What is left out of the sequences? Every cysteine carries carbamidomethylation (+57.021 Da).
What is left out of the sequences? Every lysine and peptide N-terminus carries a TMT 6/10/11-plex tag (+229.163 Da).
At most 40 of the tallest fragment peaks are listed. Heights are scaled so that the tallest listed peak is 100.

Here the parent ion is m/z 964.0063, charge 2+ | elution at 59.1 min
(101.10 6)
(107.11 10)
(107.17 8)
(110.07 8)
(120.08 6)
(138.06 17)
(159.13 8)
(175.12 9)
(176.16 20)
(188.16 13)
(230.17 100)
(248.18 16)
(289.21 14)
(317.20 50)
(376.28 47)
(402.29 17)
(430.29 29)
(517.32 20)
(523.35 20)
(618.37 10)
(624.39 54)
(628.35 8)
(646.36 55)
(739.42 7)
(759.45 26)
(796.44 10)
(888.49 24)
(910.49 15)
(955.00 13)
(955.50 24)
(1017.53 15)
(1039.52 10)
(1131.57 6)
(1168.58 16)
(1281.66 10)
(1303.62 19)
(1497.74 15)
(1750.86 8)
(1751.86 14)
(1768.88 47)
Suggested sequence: SISEIEENGDTFK
Confidence: very strong, 99%
Modified residues: only the fixed ones
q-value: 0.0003
What each peak is:
376.28  y1
523.35  y2
624.39  y3
739.42  y4
796.44  y5
910.49  y6
1039.52  y7
1168.58  y8
1281.66  y9
1497.74  y11
317.20  b1
430.29  b2
517.32  b3
646.36  b4
759.45  b5
888.49  b6
1017.53  b7
1131.57  b8
1303.62  b10
628.35  b4-H2O
289.21  a1
402.29  a2
618.37  a4
955.00  parent-H2O++
955.50  parent-NH3++
120.08  imm F
230.17  tag ion

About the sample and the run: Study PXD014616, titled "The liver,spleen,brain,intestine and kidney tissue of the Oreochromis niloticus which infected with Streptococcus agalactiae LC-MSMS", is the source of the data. This sample is of Oreochromis niloticus niloticus origin. Sample conditions: fraction: 5. Proteins were digested with trypsin. Spectra were recorded on Q Exactive using HCD fragmentation.